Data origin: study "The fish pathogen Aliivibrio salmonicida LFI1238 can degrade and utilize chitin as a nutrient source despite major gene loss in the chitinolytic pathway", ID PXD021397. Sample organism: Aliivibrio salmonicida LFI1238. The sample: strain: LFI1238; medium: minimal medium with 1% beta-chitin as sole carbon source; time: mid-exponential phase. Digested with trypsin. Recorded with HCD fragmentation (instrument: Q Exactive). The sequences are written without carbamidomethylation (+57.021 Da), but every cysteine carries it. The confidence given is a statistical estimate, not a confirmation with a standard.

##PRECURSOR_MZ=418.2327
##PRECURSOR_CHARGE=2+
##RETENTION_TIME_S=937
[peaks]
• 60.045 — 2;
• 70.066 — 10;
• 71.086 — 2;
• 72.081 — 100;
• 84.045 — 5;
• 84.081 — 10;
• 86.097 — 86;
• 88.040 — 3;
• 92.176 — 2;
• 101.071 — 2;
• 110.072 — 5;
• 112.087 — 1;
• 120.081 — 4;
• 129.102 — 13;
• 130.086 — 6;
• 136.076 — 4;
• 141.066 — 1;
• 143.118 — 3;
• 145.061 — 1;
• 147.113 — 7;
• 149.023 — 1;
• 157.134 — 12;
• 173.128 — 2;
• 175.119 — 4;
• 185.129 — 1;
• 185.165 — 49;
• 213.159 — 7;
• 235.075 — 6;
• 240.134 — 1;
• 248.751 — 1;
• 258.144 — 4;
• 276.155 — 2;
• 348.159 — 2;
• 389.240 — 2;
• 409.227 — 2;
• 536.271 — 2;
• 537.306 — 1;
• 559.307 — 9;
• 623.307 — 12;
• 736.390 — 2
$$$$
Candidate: VLSM(+15.99)LEK
Certainty: 99%
Mods: oxidation on M4; Mass error: -1.5 ppm; Share of listed intensity explained: 84%; Organism: Aliivibrio salmonicida; Stretches of unproven order: none
What each peak is: 72.081 [imm V], 86.097 [imm L/I], 185.165 [a2], 129.102 [y1-H2O], 623.307 [y5], 84.081 [imm K-NH3], 559.307 [y5-CH4SO], 213.159 [b2], 147.113 [y1], 235.075 [SM(+15.99) internal], 130.086 [y1-NH3], 84.045 [imm E-H2O], 258.144 [y2-H2O], 276.155 [y2], 348.159 [LSM(+15.99) internal], 60.045 [imm S], 409.227 [precursor-H2O 2+], 736.390 [y6], 389.240 [y3], 536.271 [y4]